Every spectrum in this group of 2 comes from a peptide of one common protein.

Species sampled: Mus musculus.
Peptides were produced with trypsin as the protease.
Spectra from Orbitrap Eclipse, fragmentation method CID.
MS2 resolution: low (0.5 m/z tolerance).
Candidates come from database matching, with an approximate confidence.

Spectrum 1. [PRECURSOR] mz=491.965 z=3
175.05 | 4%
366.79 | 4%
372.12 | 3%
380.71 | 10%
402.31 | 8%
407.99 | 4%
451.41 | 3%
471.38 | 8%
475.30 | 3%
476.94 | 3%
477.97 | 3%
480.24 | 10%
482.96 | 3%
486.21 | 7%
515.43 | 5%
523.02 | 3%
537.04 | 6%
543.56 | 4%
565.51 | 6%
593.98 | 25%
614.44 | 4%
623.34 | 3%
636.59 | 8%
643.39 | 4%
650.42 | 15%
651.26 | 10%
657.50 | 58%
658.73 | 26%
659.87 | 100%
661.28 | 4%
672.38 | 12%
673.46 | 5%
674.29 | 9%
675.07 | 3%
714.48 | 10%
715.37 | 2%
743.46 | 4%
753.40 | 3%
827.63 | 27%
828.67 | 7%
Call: (+304.21)-RVAEAQLGGLR
Reliability: 0.99
Peaks accounted for: y1 at 175.05 | b4^2 at 380.71 | y4 at 402.31 | b6^2 at 480.24 | y5 at 515.43 | b7^2 at 537.04 | b8^2 at 565.51 | b9^2 at 593.98 | b3-NH3 at 614.44 | y6 at 643.39 | b10^2 at 650.42 | y7 at 714.48 | y7 isotope at 715.37 | b4-NH3 at 743.46

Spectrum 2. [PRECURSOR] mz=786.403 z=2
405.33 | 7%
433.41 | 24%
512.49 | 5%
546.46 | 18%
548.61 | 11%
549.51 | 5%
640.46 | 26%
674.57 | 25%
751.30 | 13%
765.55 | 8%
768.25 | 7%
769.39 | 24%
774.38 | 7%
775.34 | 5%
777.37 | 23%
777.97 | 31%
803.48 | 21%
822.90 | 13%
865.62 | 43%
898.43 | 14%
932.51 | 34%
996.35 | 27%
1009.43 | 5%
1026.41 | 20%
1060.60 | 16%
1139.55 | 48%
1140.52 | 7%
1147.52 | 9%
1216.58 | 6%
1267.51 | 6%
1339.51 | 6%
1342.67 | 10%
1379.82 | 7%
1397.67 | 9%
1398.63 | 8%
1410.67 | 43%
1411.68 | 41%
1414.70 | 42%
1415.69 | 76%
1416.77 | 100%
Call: (+304.21)-QLQEEQSSYR
Reliability: 0.99
Peaks accounted for: a1 at 405.33 | b1 at 433.41 | b2 at 546.46 | y5 at 640.46 | b3 at 674.57 | y6-H2O at 751.30 | y6 at 769.39 | p-H2O^2 at 777.37 | b4 at 803.48 | y7 at 898.43 | b5 at 932.51 | y8-NH3 at 1009.43 | y8 at 1026.41 | b6 at 1060.60 | y9 at 1139.55 | y9 isotope at 1140.52 | b7 at 1147.52 | b8-H2O at 1216.58 | b9-H2O at 1379.82 | b9 at 1397.67 | b9 isotope at 1398.63

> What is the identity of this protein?
Rootletin (Crocc, Q8CJ40).